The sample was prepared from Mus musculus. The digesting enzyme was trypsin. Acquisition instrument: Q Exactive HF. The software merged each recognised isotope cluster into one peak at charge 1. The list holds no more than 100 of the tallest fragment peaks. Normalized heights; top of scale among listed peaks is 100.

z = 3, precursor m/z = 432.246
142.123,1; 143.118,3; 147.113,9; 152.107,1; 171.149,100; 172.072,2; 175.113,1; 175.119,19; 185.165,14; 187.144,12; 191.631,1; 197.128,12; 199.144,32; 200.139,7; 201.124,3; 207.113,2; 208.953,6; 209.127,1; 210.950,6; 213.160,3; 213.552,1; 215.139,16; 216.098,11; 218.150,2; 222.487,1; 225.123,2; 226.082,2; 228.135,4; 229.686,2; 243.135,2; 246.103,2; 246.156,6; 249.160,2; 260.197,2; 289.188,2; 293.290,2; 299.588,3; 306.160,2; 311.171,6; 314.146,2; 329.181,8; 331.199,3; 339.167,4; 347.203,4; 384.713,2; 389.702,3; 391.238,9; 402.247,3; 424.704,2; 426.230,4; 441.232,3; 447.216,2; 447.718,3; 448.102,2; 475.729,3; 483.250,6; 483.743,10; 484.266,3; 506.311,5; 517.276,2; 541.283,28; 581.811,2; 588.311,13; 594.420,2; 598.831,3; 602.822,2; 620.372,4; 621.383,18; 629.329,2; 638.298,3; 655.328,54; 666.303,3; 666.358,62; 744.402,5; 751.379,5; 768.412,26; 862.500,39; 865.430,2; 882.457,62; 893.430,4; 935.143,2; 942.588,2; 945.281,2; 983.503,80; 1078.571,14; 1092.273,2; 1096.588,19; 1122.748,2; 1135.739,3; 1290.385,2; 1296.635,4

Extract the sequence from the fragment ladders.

The precursor at m/z 432.246 with charge 3+ has a neutral mass of 1293.716 Da.

y ladder, starting at 19.018 for water plus a proton, read from the C-terminus:
y1 175.119: +156.101 = R
y2 246.156: +71.037 = A
y3 347.203: +101.047 = T
y4 484.266: +137.063 = H
y5 541.283: +57.017 = G
y6 655.328: +114.045 = N
y7 768.412: +113.084 = L/I
y8 882.457: +114.045 = N
y9 983.503: +101.046 = T
y10 1096.588: +113.085 = L/I
The gap from the last y ion to the whole peptide (MH+) is 198.14, which corresponds to possibly V + V

That gives [198.14]LTNLNGHTAR; these steps do not settle the rest. Mass does not tell L from I, so L stands for either.

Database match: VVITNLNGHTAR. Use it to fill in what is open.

198.14: VV, 198.137 by calculation
Its calculated mass is 1293.715 Da, and the precursor gives 1293.716.

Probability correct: 0.99
Peak labels:
y1	175.119
y2	246.156
y3	347.203
y4	484.266
y5	541.283
y6	655.328
y7	768.412
y7 2+	384.713
y8	882.457
y9	983.503
y10	1096.588
b2	199.144
y6-NH3	638.298
y7-NH3	751.379
y8-NH3	865.430
y9-H2O 2+	483.250
y9-NH3 2+	483.743
y10-H2O	1078.571
a2	171.149
NG internal	172.072
VI-CO internal	185.165
IT-CO internal	187.144
IT-H2O internal	197.128
NL-CO internal	200.139
VI internal	213.160
IT internal	215.139
TN internal	216.098
NL internal	228.135
ITN-H2O internal	311.171
ITN internal	329.181